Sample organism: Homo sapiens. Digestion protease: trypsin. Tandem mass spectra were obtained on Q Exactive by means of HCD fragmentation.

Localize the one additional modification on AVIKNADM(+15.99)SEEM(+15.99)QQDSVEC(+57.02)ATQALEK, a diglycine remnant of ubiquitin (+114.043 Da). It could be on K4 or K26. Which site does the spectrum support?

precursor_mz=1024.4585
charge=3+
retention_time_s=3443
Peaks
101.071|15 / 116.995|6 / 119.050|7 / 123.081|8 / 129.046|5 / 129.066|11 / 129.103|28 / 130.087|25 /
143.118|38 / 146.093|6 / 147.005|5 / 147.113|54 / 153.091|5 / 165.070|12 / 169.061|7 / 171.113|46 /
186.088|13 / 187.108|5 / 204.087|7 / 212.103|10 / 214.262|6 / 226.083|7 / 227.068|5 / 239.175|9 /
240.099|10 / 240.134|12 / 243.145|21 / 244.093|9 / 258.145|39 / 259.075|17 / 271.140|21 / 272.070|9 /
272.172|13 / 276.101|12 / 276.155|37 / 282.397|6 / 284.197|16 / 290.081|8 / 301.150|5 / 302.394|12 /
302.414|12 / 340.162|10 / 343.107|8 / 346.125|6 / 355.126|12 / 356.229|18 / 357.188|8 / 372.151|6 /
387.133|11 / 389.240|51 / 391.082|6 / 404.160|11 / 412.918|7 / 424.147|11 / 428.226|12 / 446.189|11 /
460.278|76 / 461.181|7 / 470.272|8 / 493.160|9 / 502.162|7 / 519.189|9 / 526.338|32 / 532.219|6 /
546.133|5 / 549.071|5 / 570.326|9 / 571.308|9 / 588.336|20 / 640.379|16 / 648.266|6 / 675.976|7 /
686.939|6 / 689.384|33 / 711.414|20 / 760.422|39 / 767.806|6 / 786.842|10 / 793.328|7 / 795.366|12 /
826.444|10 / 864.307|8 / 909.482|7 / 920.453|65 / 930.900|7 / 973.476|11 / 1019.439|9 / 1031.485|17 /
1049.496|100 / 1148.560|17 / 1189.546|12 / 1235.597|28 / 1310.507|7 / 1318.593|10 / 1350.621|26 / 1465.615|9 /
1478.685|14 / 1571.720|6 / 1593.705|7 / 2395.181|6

A fit to y4 at 460.278, y8 at 920.453 and y9 at 1049.496 is obtained with K4 and not with K26. K4 is the site: AVIK(+114.04)NADM(+15.99)SEEM(+15.99)QQDSVEC(+57.02)ATQALEK.

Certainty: firm
Identified fragments: y9 1049.496, y4 460.278, y8 920.453, y1 147.113, y3 389.240, b2 171.113, y7 760.422, y2-H2O 258.145, a2 143.118, y2 276.155, y6 689.384, b4 526.338, y1-H2O 129.103, y11 1235.597, y12 1350.621, y1-NH3 130.087, y5 588.336, b6 711.414, IK(+114.04) internal 356.229, y9-H2O 1031.485, y10 1148.560, b3 284.197, b5 640.379, Imm-Q 101.071, y13 1478.685, NA internal 186.088, b10 1189.546, y14-NH3^2 795.366, M(+15.99)Q internal 276.101, K(+114.04)NA internal 428.226, b8 973.476, M(+15.99)QQ internal 404.160, b11 1318.593, b7 826.444, y5-H2O 570.326, y5-NH3 571.308, M(+15.99)SEE internal 493.160, M(+15.99)QQD internal 519.189, QD internal 244.093, EC(+57.02)-H2O internal 272.070, EC(+57.02) internal 290.081, IK(+114.04)N internal 470.272, K(+114.04)N internal 357.188, b13 1593.705, b8-CH4SO 909.482, C(+57.02)ATQ internal 461.181, QQD internal 372.151, SEE internal 346.125, SV internal 187.108, ATQ internal 301.150